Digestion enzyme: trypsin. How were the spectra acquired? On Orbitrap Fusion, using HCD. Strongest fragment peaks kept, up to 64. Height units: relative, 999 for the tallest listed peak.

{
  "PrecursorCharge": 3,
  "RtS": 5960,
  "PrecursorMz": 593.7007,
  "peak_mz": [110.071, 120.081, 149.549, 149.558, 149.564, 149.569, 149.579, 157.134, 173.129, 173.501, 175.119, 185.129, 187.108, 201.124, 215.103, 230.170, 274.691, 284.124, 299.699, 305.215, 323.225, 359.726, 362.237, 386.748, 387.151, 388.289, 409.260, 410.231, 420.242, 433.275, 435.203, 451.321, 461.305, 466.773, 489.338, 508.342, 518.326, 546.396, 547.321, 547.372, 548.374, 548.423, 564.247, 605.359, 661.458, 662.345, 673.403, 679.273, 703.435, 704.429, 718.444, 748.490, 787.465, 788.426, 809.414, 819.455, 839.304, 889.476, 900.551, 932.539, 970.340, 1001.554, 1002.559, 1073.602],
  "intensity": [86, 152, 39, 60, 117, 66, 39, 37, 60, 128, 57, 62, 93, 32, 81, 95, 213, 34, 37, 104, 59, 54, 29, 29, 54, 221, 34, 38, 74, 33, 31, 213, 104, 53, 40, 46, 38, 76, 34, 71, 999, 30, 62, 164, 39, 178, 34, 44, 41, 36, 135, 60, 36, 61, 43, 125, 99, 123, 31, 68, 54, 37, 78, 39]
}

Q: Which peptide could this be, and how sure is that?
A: LK(tmtpro)GDVDVSLPK(tmtpro) 99%

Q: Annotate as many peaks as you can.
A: y(1) 451.321 | y(2) 548.374 | y(2) 2+ 274.691 | y(3) 661.458 | y(4) 748.490 | b(2) 546.396 | b(4) 718.444 | b(4) 2+ 359.726 | b(5) 2+ 409.260 | b(6) 932.539 | b(6) 2+ 466.773 | int(GDVD) 387.151 | int(K(tmtpro)GD) 605.359 | int(K(tmtpro)GDV) 704.429 | tag ion 305.215

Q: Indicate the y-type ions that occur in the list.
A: y1, y2, y3 and y4.

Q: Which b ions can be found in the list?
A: b2, b4, b5 and b6.

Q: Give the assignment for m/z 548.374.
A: At m/z 548.374: y(2), corresponding to the last 2 residues (PK), charge 1+.